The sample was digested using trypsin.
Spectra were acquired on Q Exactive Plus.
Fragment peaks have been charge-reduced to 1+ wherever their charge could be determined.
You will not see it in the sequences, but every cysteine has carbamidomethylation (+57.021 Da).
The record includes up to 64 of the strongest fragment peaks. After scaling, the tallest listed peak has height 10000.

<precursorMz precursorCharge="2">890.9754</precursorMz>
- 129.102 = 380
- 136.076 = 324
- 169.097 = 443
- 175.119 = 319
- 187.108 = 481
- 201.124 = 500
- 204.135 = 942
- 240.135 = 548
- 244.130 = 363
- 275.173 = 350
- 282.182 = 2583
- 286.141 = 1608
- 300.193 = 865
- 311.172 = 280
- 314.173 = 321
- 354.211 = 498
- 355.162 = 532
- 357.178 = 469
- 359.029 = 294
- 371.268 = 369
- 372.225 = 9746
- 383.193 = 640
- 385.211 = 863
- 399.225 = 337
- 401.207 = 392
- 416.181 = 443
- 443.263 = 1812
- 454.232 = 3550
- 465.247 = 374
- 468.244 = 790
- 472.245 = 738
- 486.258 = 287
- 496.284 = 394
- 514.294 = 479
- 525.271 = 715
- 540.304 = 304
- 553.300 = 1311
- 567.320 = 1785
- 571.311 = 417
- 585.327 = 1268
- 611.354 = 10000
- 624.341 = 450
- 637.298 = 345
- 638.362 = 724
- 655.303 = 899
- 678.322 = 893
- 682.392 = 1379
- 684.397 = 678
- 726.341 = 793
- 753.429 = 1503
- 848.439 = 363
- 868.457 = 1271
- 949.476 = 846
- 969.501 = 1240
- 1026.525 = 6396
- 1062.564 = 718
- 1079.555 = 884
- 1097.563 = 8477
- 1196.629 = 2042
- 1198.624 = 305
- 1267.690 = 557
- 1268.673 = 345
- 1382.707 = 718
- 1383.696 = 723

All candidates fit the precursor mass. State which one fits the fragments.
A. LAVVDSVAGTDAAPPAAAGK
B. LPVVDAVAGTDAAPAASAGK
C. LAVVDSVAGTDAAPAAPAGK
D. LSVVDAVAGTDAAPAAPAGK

Select D (LSVVDAVAGTDAAPAAPAGK).

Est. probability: 0.99
Fragment assignments: {"y_1-H2O": 129.102, "internal AP": 169.097, "y_2-NH3": 187.108, "b_2": 201.124, "y_2": 204.135, "internal AAP": 240.135, "y_3": 275.173, "b_3-H2O": 282.182, "internal VDA": 286.141, "b_3": 300.193, "internal AAPA": 311.172, "internal VVD": 314.173, "y_4-H2O": 354.211, "internal DAAP": 355.162, "internal DAVA": 357.178, "y_4": 372.225, "internal VVDA": 385.211, "internal SVVD": 401.207, "y_5": 443.263, "internal PAAPAG": 465.247, "b_5-H2O": 496.284, "b_5": 514.294, "b_6-H2O": 567.320, "b_6": 585.327, "y_7": 611.354, "y_8": 682.392, "b_7": 684.397, "y_9": 753.429, "y_10": 868.457, "y_11": 969.501, "y_12": 1026.525, "y_13-H2O": 1079.555, "y_13": 1097.563, "y_14": 1196.629, "y_16": 1382.707, "y_16 isotope": 1383.696}